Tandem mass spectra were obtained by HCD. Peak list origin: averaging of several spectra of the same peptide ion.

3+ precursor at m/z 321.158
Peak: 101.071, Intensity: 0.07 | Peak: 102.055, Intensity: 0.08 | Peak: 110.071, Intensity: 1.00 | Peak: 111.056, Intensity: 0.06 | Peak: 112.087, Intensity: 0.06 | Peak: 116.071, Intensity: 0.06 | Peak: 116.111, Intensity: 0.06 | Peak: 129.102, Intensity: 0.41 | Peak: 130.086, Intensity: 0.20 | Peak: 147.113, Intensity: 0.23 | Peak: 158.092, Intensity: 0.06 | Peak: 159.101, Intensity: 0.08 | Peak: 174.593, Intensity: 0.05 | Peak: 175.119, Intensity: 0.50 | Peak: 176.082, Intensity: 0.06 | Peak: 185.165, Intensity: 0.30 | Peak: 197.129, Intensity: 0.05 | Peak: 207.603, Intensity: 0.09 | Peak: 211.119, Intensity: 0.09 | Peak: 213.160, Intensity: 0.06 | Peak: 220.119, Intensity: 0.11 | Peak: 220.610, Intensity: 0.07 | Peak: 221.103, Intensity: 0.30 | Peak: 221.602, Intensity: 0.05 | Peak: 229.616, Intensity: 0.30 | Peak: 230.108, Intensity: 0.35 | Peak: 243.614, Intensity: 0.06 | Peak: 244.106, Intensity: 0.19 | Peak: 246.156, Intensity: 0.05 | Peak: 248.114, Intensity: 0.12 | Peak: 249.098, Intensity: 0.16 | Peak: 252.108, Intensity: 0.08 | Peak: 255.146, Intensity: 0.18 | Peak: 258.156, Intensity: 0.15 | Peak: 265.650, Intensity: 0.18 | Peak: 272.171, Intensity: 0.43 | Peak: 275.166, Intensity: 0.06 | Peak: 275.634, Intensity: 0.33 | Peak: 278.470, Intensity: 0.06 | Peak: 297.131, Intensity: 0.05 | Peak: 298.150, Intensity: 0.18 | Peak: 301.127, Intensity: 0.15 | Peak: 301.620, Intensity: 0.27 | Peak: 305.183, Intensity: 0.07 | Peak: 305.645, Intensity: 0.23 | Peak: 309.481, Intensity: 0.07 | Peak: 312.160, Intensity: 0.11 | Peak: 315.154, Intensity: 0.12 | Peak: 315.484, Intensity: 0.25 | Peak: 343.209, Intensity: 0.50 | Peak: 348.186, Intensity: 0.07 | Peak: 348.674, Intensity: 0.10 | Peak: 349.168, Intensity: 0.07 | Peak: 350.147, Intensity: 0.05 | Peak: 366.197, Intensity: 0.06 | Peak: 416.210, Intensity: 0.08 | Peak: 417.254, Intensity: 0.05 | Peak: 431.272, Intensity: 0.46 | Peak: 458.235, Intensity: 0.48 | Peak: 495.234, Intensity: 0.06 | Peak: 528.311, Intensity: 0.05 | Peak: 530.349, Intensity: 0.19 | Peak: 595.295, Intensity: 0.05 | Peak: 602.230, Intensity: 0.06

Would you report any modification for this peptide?
Nope.

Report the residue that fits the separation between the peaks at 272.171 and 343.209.
Delta = 71.038; match: alanine (A) (residue mass 71.037).

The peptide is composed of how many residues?
The peptide is 8 residues long.

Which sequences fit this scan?
QHTHDAPR
Assignment confidence: 99%

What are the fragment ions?
101.071 a1, 110.071 immonium H, 112.087 immonium R-NH3, 158.092 y1-NH3, 175.119 y1, 243.614 b4-H2O 2+, 244.106 b4-NH3 2+, 248.114 b2-H2O, 249.098 b2-NH3, 255.146 y2-NH3, 272.171 y2, 278.470 y7 3+, 298.150 y5 2+, 301.127 b5-H2O 2+, 301.620 b5-NH3 2+, 315.154 precursor-H2O 3+, 315.484 precursor-NH3 3+, 343.209 y3, 348.674 y6 2+, 350.147 b3-NH3, 458.235 y4, 595.295 y5, 602.230 b5-NH3